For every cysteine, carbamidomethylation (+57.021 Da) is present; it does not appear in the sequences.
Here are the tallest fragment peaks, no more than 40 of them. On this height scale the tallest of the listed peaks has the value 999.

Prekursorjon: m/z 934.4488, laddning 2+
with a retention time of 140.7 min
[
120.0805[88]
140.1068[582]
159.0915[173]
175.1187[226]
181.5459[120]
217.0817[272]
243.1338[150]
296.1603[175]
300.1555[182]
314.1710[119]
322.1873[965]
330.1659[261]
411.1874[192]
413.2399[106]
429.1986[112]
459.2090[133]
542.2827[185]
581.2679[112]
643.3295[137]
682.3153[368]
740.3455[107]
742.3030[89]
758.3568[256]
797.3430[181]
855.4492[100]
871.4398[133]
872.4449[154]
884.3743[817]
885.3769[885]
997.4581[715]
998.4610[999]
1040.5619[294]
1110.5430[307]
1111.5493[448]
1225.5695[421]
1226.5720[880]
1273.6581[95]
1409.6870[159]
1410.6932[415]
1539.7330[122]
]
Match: TDLEK(prop)DIISDTSGDFR [probable]
PTMs: propionylation on K5 | Elemental formula: C79H126N20O32 | Calculated monoisotopic mass: 1866.8847 Da | Intensity explained: 63% | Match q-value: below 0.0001 | Observed mass: 1866.883 Da
Peak labels: 175.1187 = y1, 322.1873 = y2, 581.2679 = y5, 682.3153 = y6, 797.3430 = y7, 884.3743 = y8, 997.4581 = y9, 1110.5430 = y10, 1225.5695 = y11, 1409.6870 = y12, 217.0817 = b2, 330.1659 = b3, 459.2090 = b4, 643.3295 = b5, 758.3568 = b6, 871.4398 = b7, 740.3455 = b6-H2O, 243.1338 = LE internal, 296.1603 = EK(prop)-H2O internal, 300.1555 = K(prop)D internal, 314.1710 = EK(prop) internal, 411.1874 = EK(prop)D-H2O internal, 413.2399 = K(prop)DI internal, 429.1986 = EK(prop)D internal, 542.2827 = DLEK(prop) internal, 120.0805 = imm(F), 885.3769 = y8 iso1

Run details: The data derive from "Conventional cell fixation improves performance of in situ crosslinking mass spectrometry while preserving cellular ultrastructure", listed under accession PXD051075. Species listed for the study: Escherichia coli and Homo sapiens. Protease for the digest: trypsin. Precursors were fragmented using HCD; instrument: Orbitrap Eclipse.